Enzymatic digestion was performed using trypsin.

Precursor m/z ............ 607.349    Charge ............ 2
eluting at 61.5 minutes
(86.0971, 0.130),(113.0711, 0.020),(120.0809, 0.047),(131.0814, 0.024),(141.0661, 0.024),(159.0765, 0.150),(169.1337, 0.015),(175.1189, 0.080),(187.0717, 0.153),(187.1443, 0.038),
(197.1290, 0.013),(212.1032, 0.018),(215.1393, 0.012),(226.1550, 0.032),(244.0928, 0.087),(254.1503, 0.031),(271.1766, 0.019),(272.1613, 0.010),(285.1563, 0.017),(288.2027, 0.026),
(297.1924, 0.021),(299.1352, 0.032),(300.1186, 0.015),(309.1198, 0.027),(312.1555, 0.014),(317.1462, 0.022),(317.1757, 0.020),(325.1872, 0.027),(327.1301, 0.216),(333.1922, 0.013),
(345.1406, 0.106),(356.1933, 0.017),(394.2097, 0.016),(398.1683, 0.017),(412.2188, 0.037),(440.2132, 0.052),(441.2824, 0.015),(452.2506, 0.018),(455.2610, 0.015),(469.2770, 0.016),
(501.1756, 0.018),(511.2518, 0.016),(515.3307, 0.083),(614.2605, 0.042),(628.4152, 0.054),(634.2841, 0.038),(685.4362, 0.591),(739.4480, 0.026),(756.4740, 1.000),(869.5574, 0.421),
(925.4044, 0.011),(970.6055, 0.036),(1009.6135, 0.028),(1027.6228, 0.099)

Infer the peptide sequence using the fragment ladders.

For the precursor at m/z 607.349 in charge state 2+, the neutral mass is 1212.683 Da.

y ladder from the C-terminus, baseline water + proton = 19.018:
y1 175.1189: +156.1011 = R
y2 288.2027: +113.0838 = L/I
y4 515.3307: +227.1280 = a gap that fits A + R, or L/I + N, or Q + V (order open)
y5 628.4152: +113.0845 = L/I
y6 685.4362: +57.0210 = G
y7 756.4740: +71.0378 = A
y8 869.5574: +113.0834 = L/I
y9 970.6055: +101.0481 = T
y10 1027.6228: +57.0173 = G
MH+ minus the last y ion: 186.07 = a gap that fits W, or A + D, or E + G (order open)

Reading the b ions from the N-terminus, with a proton (1.007) as the start:
b? 187.0717: +186.0644 = a gap that fits W, or A + D, or E + G (order open)
b? 244.0928: +57.0211 = G
b? 345.1406: +101.0478 = T

Putting the steps together: {186.0644}GTLAGL{227.1280}LR. This is not a full sequence. I and L are not distinguished.

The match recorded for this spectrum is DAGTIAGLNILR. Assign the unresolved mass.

186.0644 = DA (calculated 186.064)
227.1280 = NI (calculated 227.127)
Its calculated mass is 1212.683 Da, and the precursor gives 1212.683.

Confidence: 99%
Matched peaks: 86.0971: immonium L/I, 159.0765: a2, 175.1189: y1, 187.0717: b2, 187.1443: internal TI-CO, 197.1290: internal TI-H2O, 215.1393: internal TI, 244.0928: b3, 254.1503: internal GTI-H2O, 271.1766: y2-NH3, 272.1613: internal GTI, 285.1563: internal GLN, 288.2027: y2, 317.1462: a4, 327.1301: b4-H2O, 345.1406: b4, 356.1933: internal AGLN, 440.2132: b5-H2O, 511.2518: b6-H2O, 515.3307: y4, 628.4152: y5, 685.4362: y6, 739.4480: y7-NH3, 756.4740: y7, 869.5574: y8, 970.6055: y9, 1009.6135: y10-H2O, 1027.6228: y10